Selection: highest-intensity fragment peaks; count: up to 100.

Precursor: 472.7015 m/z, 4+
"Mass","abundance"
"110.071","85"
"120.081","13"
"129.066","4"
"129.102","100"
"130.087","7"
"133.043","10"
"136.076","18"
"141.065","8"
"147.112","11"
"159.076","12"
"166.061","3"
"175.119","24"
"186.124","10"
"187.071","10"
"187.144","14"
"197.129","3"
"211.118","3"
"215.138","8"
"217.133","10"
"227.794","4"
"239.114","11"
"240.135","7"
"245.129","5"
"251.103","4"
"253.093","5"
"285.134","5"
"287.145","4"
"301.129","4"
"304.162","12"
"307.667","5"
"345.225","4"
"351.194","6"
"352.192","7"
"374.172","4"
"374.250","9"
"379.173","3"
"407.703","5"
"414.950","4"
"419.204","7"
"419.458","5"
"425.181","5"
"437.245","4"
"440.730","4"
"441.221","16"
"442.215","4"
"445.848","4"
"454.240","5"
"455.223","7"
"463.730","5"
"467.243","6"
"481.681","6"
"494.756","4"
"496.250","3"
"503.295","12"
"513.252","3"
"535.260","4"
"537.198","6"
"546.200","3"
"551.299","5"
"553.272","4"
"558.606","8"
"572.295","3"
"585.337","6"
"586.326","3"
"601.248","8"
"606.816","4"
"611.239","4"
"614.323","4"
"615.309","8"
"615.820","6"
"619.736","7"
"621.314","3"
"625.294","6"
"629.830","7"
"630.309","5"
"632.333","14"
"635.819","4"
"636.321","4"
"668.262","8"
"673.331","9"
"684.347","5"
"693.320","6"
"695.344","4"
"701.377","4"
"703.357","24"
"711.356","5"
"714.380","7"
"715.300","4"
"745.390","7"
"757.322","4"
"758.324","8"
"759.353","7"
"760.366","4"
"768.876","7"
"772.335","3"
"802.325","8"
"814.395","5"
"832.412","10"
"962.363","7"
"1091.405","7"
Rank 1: HTGEKPFEC[+57.0215]SNC[+57.0215]HER
Match probability: 99%
Elemental formula: C76H114N26O27S2 | Precursor error: -1.0 ppm | Explained intensity: 32% | Residues the ladder does not order: H1-T2, G3-E4
Fragment matches:
imm. H 110.071
y1 175.119
y3 441.221
imm. F 120.081
y2 304.162
b2 239.114
imm. C(cam) 133.043
y6 802.325
y10^2 668.262
y4 601.248
y9^2 619.736
y7 962.363
y8 1091.405
y7^2 481.681
y8-H2O^2 537.198
b8^2 463.730
b4 425.181
b5 553.272
y4^2 301.129
b5-H2O 535.260
y5 715.300
y10^3 445.848
int(PFE) 374.172
y8^2 546.200
a2 211.118
Probable co-eluting peptide: KQQSLEAEEAKR (3+), giving y3 374.250, y4 503.295, b5 585.337, y5 632.333, b6 714.380, y7 832.412

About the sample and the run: Species: Mus musculus. Digested with trypsin. Precursors were fragmented using HCD; instrument: Orbitrap Exploris 480.